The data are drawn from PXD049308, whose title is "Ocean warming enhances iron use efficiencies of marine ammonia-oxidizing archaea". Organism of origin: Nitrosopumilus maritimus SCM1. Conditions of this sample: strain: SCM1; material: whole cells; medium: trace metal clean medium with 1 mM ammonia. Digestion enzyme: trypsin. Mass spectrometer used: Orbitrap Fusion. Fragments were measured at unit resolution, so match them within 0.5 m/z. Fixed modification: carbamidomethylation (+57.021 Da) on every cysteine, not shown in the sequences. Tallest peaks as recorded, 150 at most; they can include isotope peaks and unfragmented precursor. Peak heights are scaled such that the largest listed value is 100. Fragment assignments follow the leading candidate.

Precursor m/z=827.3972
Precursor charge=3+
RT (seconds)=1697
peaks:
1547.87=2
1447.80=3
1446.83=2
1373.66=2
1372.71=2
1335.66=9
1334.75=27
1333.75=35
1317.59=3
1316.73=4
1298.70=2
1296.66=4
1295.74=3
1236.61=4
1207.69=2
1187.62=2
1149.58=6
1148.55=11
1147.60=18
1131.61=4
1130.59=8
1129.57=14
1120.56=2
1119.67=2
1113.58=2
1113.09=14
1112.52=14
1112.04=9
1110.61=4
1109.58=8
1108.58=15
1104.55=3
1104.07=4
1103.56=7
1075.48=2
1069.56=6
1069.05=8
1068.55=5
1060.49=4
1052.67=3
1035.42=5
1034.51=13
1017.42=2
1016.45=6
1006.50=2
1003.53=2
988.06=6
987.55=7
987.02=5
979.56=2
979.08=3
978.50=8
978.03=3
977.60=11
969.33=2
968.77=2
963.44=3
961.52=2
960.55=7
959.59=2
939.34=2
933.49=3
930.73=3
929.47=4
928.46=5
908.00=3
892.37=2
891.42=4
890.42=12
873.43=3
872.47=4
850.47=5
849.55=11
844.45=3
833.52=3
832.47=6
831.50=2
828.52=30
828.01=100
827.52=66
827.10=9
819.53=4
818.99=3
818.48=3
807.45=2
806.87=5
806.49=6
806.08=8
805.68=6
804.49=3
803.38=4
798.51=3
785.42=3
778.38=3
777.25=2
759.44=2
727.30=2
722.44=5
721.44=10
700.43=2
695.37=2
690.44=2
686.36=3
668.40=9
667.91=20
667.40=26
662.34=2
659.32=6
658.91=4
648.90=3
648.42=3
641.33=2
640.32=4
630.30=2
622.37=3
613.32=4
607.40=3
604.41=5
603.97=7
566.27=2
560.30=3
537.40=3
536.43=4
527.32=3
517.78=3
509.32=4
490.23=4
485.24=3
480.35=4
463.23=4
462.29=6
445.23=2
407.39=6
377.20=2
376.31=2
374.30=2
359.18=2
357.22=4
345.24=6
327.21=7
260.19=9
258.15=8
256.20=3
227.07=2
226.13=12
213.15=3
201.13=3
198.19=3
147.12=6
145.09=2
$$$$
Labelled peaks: 145.09 b2, 147.12 y1, 258.15 b3, 260.19 y2, 327.21 b4-H2O, 345.24 b4, 407.39 y3, 517.78 b10(2+), 536.43 y4, 607.40 y5, 640.32 a6, 667.40 y11(2+), 721.44 y6, 722.44 y6 isotope, 778.38 b8-H2O, 831.50 y7-H2O, 832.47 y7-NH3, 833.52 y7-NH3 isotope, 849.55 y7, 850.47 y7 isotope, 928.46 b17-H2O(2+), 933.49 b9, 959.59 y8-H2O, 960.55 y8-NH3, 961.52 y8-NH3 isotope, 977.60 y8, 978.03 y17-H2O(2+), 987.02 y17(2+), 1006.50 a10, 1016.45 b10-H2O, 1017.42 b10-H2O isotope, 1034.51 b10, 1035.42 b10 isotope, 1068.55 y18(2+), 1108.58 y9, 1109.58 y9 isotope, 1112.04 y19(2+), 1129.57 b11-H2O, 1130.59 b11-H2O isotope, 1147.60 b11, 1148.55 b11 isotope, 1236.61 y10, 1316.73 y11-NH3, 1317.59 y11-NH3 isotope, 1333.75 y11, 1334.75 y11 isotope, 1372.71 b13, 1373.66 b13 isotope, 1446.83 y12, 1447.80 y12 isotope, 1547.87 y13
Top hit: SGLSYCGAHTIPQMQQNAEFIK - 99%
Modified residues: only the fixed ones | Formula: C107H166N30O34S2 | Precursor mass error: +3.0 ppm | Share of listed intensity explained: 38% | Cleavages seen: 17 of 21 | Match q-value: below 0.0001 | Source protein: Inosine-5'-monophosphate dehydrogenase (guaB, A9A5Y7) | Position in protein: 438-459 | Stretches of unproven order: S1-G2, C6-H9